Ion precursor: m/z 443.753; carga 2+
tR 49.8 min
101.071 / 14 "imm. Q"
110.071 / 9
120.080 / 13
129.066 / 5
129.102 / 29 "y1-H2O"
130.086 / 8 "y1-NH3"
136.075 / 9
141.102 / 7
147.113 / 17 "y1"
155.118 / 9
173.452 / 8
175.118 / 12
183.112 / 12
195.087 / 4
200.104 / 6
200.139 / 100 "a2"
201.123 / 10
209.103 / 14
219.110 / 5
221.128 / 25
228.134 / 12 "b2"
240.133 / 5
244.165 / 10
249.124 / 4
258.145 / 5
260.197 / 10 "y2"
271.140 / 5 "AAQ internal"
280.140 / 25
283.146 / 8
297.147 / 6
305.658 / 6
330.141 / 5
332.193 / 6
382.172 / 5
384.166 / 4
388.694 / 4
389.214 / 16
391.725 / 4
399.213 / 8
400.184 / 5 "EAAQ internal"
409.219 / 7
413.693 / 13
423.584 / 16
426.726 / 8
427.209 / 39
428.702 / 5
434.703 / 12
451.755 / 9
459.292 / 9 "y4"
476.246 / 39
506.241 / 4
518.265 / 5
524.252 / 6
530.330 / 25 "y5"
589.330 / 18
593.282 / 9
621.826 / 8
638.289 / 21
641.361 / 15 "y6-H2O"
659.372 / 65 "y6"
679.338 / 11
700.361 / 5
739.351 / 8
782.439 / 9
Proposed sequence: NIEAAQLK
How sure: 0.99
Formula: C38H67N11O13 | Calculated monoisotopic mass: 885.4920 Da | Cleavages seen: 5 of 7 | Precursor neutral mass: 885.491 Da

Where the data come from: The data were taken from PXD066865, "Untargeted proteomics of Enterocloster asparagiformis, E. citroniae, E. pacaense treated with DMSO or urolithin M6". Sample details: material: cell lysate; treatment: vehicle (DMSO); time: 4 h. The digestion used trypsin. MS instrument: Orbitrap Fusion.